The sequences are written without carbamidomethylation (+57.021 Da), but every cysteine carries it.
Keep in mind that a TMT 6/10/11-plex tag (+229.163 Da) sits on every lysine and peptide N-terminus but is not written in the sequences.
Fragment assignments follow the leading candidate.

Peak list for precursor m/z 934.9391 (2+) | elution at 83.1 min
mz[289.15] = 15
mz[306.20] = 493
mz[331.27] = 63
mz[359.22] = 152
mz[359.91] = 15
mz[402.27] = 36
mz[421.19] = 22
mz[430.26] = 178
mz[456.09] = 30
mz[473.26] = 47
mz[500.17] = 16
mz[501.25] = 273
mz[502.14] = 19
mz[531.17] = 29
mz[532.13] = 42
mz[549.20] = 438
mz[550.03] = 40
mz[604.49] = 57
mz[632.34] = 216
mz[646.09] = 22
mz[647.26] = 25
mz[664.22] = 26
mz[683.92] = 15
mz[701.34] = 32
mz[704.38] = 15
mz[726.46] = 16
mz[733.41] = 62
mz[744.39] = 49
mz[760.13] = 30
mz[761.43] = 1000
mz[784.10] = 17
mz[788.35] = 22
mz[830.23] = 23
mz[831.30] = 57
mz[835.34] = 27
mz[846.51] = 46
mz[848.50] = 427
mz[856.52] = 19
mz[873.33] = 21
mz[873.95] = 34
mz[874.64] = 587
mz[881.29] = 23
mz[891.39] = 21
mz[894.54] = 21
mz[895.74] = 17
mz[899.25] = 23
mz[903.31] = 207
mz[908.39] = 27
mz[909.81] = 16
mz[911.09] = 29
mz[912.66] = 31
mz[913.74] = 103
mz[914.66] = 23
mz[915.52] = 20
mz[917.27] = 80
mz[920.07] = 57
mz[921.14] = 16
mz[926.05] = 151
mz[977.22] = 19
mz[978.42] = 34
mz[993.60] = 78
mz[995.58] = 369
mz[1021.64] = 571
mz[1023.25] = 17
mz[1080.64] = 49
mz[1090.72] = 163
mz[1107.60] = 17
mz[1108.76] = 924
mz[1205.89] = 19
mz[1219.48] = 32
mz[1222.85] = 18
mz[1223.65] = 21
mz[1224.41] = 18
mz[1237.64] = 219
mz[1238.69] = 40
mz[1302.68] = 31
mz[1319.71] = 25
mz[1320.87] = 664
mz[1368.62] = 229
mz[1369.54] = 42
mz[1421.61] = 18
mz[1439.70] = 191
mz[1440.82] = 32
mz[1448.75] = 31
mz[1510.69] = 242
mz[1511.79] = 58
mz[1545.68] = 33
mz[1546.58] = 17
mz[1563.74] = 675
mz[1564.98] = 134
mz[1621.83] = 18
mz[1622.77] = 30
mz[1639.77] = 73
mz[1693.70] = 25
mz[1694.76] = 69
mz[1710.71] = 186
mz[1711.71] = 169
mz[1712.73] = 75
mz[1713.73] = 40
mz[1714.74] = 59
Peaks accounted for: 306.20 y2 +MR | 421.19 y3 +D | 549.20 y4 +Q | 664.22 y5 +D | 848.50 y7 +SP | 995.58 y8 +F | 1237.64 y10 +EL | 1368.62 y11 +M | 1439.70 y12 +A | 1510.69 y13 +A | 359.22 b1 +E | 430.26 b2 +A | 501.25 b3 +A | 632.34 b4 +M | 874.64 b6 +EL | 1021.64 b7 +F | 1320.87 b10 +SPD | 1448.75 b11 +Q | 1563.74 b12 +D | 1694.76 b13 +M | 647.26 y5-NH3 | 831.30 y7-NH3 | 978.42 y8-NH3 | 1219.48 y10-H2O | 1302.68 b10-H2O | 1545.68 b12-H2O | 331.27 a1 | 402.27 a2 | 473.26 a3 | 604.49 a4 | 733.41 a5 | 846.51 a6 | 993.60 a7 | 1080.64 a8 | 761.43 y6 or b5 | 1090.72 b8-H2O or y9-H2O | 1108.76 y9 or b8 | 926.05 p-H2O++ | 502.14 b3 iso1 | 550.03 y4 iso1 | 1238.69 y10 iso1 | 1369.54 y11 iso1 | 1440.82 y12 iso1 | 1511.79 y13 iso1 | 1546.58 b12-H2O iso1
Possible identities:
1) EAAMELFSPDQDMR, 99%
Error: -0.6 ppm; Explained intensity: 81%; Cleavages seen: 11 of 13; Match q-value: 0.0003; Measured neutral mass: 1867.864 Da; Termini: one end was not made by the enzyme; Residues whose order the peaks leave open: E5-L6, S8-P9

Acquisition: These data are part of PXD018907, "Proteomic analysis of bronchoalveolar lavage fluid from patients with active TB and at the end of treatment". Derived from Homo sapiens. Sample conditions: material: bronchoalveolar lavage fluid supernatant; mixed groups: active TB pretreatment and end of treatment in one TMT set; extract: albumin and IgG depleted, C18 StageTip fractionated peptides; fraction: fraction 3. Digestion was done with trypsin. Fragment spectra were generated by CID and measured on Orbitrap Fusion Lumos. Fragment m/z values are accurate only to about 0.5.